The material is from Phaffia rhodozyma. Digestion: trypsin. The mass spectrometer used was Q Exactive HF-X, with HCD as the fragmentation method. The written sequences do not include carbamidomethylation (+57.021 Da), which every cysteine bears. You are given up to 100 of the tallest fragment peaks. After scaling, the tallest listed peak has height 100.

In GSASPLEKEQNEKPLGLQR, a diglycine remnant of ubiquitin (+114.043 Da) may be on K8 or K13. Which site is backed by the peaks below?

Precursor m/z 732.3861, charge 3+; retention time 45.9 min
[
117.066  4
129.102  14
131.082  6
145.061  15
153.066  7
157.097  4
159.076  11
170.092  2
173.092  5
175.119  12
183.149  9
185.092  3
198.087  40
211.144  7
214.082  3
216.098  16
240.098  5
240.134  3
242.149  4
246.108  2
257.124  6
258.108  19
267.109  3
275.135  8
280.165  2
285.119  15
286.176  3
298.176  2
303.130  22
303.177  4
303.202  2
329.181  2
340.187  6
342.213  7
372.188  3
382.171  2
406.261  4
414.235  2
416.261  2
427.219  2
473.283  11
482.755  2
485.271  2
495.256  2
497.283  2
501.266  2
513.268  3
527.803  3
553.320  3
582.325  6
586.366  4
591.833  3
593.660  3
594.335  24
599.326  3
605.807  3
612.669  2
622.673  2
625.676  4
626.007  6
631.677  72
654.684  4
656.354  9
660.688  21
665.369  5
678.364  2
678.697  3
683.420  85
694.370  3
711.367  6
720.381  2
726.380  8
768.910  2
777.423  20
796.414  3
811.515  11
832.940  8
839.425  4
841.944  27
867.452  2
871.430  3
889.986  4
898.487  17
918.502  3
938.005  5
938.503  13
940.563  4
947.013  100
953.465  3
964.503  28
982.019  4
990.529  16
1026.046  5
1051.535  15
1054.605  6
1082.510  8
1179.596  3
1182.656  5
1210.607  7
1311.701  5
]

Position of the modification: K8. Written out: GSASPLEK[GG]EQNEKPLGLQR. The fragment evidence, y11++ at 656.354, y7 at 811.515 and y10 at 1182.656, agrees with K8 but not with K13.

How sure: 0.99
Peak annotations: 947.013 -> y15++; 683.420 -> y6; 198.087 -> b3-H2O; 841.944 -> y13++; 303.130 -> b4; 660.688 -> y16+++; 777.423 -> y12++; 258.108 -> internal-EQ; 898.487 -> y14++; 990.529 -> y16++; 216.098 -> b3; 285.119 -> b4-H2O; 145.061 -> b2; 938.503 -> y15-NH3++; 175.119 -> y1; 159.076 -> internal-SA; 473.283 -> y4; 811.515 -> y7; 183.149 -> internal-PL-CO; 656.354 -> y11++; 275.135 -> a4; 726.380 -> precursor-H2O+++; 832.940 -> y13-H2O++; 211.144 -> internal-PL; 342.213 -> y6++; 711.367 -> internal-PLEK[GG]E; 340.187 -> internal-PLE; 131.082 -> internal-SA-CO; 582.325 -> internal-PLEK[GG]; 1054.605 -> y9; 240.098 -> internal-EQ-H2O; 938.005 -> y15-H2O++; 1182.656 -> y10; 1026.046 -> y17++; 1311.701 -> y11; 586.366 -> y5; 242.149 -> internal-LQ; 940.563 -> y8; 157.097 -> internal-SP-CO; 839.425 -> internal-PLEK[GG]EQ; 303.177 -> y2; 982.019 -> y16-NH3++; 117.066 -> a2; 406.261 -> y7++; 372.188 -> internal-EK[GG]; 591.833 -> y10++; 185.092 -> internal-SP; 527.803 -> y9++; 513.268 -> b6; 298.176 -> internal-SPL; 768.910 -> y12-NH3++; 427.219 -> internal-SPLE; 246.108 -> internal-SAS; 382.171 -> b5-H2O; 416.261 -> y3; 485.271 -> a6; 495.256 -> b6-H2O; 280.165 -> internal-SPL-H2O
Looks chimeric with: TALQSPAMAPPPQR (2+), giving 173.092 -> b2; 286.176 -> b3; 414.235 -> b4; 497.283 -> y4; 501.266 -> b5; 594.335 -> y5; 665.369 -> y6; 796.414 -> y7; 867.452 -> y8; 871.430 -> b9; 964.503 -> y9; 1051.535 -> y10; 1179.596 -> y11